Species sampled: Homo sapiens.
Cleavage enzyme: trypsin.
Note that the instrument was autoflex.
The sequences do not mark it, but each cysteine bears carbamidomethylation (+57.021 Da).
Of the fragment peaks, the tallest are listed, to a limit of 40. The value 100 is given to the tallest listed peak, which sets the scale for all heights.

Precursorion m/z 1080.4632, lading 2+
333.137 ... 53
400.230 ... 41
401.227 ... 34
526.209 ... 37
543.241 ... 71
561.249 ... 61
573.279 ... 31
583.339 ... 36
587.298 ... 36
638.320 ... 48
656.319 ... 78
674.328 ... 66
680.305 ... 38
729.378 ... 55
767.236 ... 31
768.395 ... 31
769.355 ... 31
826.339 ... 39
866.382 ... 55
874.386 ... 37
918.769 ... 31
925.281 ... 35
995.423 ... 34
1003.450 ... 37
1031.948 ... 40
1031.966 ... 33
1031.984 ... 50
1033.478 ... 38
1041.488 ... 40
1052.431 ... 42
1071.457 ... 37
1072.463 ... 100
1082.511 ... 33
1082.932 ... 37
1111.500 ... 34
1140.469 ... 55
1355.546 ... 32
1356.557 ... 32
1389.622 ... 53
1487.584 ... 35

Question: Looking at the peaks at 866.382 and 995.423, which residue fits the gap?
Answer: A difference of 129.041 is observed; it matches glutamate (E), residue mass 129.043.

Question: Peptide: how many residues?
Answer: Peptide length = 20 residues.

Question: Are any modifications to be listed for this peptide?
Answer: Yes (phosphorylation on S17).

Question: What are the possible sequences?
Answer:
1. STSGLDLMSESGEGEIS[+79.9663]PQR: secure, 99%

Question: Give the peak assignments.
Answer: 400.230 [y3], 680.305 [y5], 866.382 [y7], 995.423 [y8], 1052.431 [y9], 1355.546 [y12], 333.137 [b4], 561.249 [b6], 674.328 [b7], 768.395 [y7-H3PO4], 1041.488 [y10-H3PO4], 543.241 [b6-H2O], 656.319 [b7-H2O], 874.386 [b9-H2O], 1003.450 [b10-H2O], 1071.457 [precursor-H2O^2+], 1356.557 [y12 isotope]

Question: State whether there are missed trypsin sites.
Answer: The peptide contains none.

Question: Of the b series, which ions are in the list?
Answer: b4, b6 and b7.

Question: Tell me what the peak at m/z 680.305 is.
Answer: At m/z 680.305 the ion is y5, which denotes the last 5 residues (ISPQR), charge 1+.

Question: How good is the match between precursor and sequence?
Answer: theoretical_mz=1080.4618; error=+1.3 ppm.